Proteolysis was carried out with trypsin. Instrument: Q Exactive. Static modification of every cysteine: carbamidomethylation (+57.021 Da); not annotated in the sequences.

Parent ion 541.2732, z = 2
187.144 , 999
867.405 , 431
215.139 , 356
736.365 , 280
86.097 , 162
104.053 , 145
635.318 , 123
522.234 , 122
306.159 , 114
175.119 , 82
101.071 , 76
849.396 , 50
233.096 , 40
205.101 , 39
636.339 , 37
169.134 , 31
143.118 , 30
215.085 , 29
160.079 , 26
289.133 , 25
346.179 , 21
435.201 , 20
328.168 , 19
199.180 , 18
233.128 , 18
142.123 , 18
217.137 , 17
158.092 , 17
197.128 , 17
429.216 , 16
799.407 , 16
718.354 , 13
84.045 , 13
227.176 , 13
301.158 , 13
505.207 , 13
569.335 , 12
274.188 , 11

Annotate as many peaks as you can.
y1 = 175.119, y2 = 306.159, y3 = 435.201, y4 = 522.234, y5 = 635.318, y6 = 736.365, y7 = 867.405, b2 = 215.139, b3 = 346.179, y1-NH3 = 158.092, y2-NH3 = 289.133, y4-NH3 = 505.207, y6-H2O = 718.354, y7-H2O = 849.396, b2-H2O = 197.128, b3-H2O = 328.168, b4-H2O = 429.216, a2 = 187.144, internal-MT-CO = 205.101, internal-MT-H2O = 215.085, internal-MT = 233.096, Imm-E-H2O = 84.045, Imm-L/I = 86.097, Imm-M = 104.053

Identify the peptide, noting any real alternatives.
TLMTLSEMR
Reliability: 99%

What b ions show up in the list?
b2 and b3.

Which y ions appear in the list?
y1, y2, y3, y4, y5, y6 and y7.

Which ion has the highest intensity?
Peak m/z 187.144 -> a2: the first 2 residues (TL), charge 1+, minus CO.

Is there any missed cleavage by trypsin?
None present.